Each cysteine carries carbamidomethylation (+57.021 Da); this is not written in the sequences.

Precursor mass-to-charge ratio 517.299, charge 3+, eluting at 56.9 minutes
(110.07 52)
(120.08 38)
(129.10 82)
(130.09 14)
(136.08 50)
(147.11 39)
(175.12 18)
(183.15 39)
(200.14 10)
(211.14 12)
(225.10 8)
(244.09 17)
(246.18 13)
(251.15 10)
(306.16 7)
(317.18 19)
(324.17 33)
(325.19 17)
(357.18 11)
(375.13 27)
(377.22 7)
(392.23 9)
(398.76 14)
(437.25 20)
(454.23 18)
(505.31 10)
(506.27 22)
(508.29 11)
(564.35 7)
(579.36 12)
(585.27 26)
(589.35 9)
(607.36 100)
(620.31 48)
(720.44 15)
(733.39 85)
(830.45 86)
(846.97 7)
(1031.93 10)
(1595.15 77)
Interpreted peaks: 147.11 is y1 +K | 246.18 is y2 +V | 377.22 is y3 +M | 506.27 is y4 +E | 620.31 is y5 +N | 733.39 is y6 +L | 830.45 is y7 +P | 324.17 is b3 +VSH | 437.25 is b4 +L | 607.36 is b6 +LG | 720.44 is b7 +I | 129.10 is y1-18 | 130.09 is y1-17 | 306.16 is b3-18 | 589.35 is b6-18 | 579.36 is a6 | 183.15 is internal-IP-28 | 211.14 is internal-IP | 225.10 is internal-SH | 244.09 is internal-NE | 251.15 is internal-HL | 325.19 is internal-PLN | 357.18 is internal-LNE | 375.13 is internal-NEM | 454.23 is internal-PLNE | 585.27 is internal-PLNEM | 110.07 is immonium H
ID: VSHLLGIPLNEMVK
Confidence: secure
Not ruled out: none
Modifications: none; Intensity explained: 75%; Cleavages seen: 10 of 13; Precursor neutral mass: 1548.875 Da; Order not shown by the fragments: V1-H3, L5-G6

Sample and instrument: Source organism: Schistosoma mansoni. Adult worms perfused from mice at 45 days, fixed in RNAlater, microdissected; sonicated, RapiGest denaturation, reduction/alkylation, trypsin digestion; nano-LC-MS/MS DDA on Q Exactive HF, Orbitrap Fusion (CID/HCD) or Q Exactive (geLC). Sample conditions: material: esophageal fragment; time: adult, 45 days after mouse infection. Proteins were digested with trypsin.